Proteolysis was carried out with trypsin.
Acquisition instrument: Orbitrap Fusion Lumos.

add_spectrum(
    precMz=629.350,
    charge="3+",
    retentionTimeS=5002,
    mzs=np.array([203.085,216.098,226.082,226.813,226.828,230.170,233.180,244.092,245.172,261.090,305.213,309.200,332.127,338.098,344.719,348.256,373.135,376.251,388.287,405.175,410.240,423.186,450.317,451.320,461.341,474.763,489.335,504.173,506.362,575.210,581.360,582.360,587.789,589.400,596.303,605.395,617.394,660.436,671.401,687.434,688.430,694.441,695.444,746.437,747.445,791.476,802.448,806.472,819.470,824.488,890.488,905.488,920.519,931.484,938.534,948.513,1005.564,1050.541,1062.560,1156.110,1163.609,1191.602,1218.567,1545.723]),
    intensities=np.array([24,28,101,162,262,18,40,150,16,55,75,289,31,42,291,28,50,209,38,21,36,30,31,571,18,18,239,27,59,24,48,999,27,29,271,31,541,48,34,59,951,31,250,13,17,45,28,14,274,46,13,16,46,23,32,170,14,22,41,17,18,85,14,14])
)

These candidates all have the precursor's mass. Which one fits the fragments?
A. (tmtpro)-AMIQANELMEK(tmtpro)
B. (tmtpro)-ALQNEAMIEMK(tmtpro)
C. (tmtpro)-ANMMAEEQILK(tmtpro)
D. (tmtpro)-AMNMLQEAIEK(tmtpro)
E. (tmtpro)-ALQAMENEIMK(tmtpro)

Select E ((tmtpro)-ALQAMENEIMK(tmtpro)).

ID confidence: very strong, 99%
Identified fragments:
203.09,internal AM
216.10,internal EN-CO
226.08,internal EN-H2O
244.09,internal EN
261.09,internal ME
305.21,whole tag
332.13,internal AME
348.26,a1
373.14,internal ENE
376.25,b1
451.32,y1
461.34,a2
489.34,b2
504.17,internal MENE
582.36,y2
589.40,a3
617.39,b3
660.44,a4
671.40,b4-NH3
688.43,b4
695.44,y3
791.48,a5
802.45,b5-NH3
806.47,y4-H2O
819.47,b5
824.49,y4
920.52,y5-H2O
931.48,b6-NH3
938.53,y5
948.51,b6
1050.54,y6-NH3
1062.56,b7
1163.61,a8
1191.60,b8